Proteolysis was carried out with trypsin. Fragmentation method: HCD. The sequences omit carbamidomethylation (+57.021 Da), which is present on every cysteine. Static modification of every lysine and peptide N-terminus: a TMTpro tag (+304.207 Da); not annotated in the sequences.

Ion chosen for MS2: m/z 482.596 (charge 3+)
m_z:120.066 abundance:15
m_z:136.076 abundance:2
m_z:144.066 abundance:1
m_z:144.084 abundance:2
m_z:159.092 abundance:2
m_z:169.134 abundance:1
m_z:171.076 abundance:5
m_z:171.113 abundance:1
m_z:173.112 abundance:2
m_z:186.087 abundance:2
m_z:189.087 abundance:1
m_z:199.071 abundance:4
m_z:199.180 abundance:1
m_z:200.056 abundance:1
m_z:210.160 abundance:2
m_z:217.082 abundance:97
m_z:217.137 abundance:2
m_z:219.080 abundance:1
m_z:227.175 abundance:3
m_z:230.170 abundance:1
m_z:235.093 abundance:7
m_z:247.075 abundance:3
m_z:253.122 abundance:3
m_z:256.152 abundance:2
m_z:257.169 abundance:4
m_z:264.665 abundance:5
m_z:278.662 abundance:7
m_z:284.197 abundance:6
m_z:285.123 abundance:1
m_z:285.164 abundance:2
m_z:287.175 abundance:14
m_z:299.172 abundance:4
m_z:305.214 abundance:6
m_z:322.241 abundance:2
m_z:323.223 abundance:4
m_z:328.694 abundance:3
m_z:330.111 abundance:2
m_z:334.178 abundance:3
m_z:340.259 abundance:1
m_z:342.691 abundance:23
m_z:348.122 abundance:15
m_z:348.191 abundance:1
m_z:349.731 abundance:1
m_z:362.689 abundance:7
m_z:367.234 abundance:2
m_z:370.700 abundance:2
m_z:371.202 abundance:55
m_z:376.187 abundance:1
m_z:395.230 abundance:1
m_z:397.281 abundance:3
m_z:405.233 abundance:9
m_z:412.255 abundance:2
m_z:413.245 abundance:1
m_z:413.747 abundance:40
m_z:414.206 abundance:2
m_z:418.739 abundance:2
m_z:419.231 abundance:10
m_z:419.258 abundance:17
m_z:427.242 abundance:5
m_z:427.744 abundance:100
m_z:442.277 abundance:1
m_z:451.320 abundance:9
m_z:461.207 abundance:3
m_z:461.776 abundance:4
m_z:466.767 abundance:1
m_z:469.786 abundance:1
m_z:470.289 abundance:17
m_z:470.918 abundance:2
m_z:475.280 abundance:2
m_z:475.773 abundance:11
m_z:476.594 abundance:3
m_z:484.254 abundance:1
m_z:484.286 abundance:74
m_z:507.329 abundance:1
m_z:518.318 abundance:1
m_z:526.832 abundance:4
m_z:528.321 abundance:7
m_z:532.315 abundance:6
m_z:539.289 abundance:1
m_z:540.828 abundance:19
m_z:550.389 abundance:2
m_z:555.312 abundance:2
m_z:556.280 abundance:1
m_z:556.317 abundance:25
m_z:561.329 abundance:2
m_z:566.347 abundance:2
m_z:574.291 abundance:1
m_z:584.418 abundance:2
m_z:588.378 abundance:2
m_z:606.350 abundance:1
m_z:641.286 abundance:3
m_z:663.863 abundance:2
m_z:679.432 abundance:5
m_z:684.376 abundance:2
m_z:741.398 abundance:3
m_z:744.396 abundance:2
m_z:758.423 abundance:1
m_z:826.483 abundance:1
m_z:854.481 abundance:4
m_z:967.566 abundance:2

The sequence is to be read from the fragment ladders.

Taking the precursor at m/z 482.596 with its charge of 3+, we get a neutral mass of 1444.766 Da.

b ladder (N-terminus first), start = proton (1.007):
b1 419.258: +418.251 = N with the terminal +304.21
b2 556.317: +137.059 = H
b3 684.376: +128.059 = Q
b4 741.398: +57.022 = G
b5 854.481: +113.083 = L/I
b6 967.566: +113.085 = L/I
Final b -> MH+ less water: 460.20 = unidentified residues

That gives NHQGLL<gap 460.20>; these steps do not settle the rest. Each L may be isoleucine.

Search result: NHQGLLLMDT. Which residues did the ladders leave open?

460.20 = LMDT (calculated 460.199)
The peptide's calculated mass is 1444.767 Da.

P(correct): 99%
Fragment assignments: [(120.066, "y1"), (235.093, "y2"), (419.258, "b1"), (556.317, "b2"), (278.662, "b2^2"), (684.376, "b3"), (342.691, "b3^2"), (741.398, "b4"), (371.202, "b4^2"), (854.481, "b5"), (427.744, "b5^2"), (967.566, "b6"), (484.286, "b6^2"), (540.828, "b7^2"), (606.350, "b8^2"), (663.863, "b9^2"), (217.082, "y2-H2O"), (348.122, "y3-H2O"), (461.207, "y4-H2O"), (574.291, "y5-H2O"), (744.396, "y7-H2O"), (539.289, "b2-NH3"), (334.178, "b3-NH3^2"), (362.689, "b4-NH3^2"), (418.739, "b5-H2O^2"), (419.231, "b5-NH3^2"), (475.280, "b6-H2O^2"), (475.773, "b6-NH3^2"), (532.315, "b7-NH3^2"), (528.321, "a2"), (826.483, "a5"), (476.594, "parent-H2O^3"), (171.113, "int. GL"), (186.087, "int. QG"), (199.180, "int. LL-CO"), (219.080, "int. MD-CO"), (227.175, "int. LL"), (247.075, "int. MD"), (284.197, "int. GLL"), (299.172, "int. QGL"), (340.259, "int. LLL"), (397.281, "int. GLLL"), (412.255, "int. QGLL"), (305.214, "intact tag")]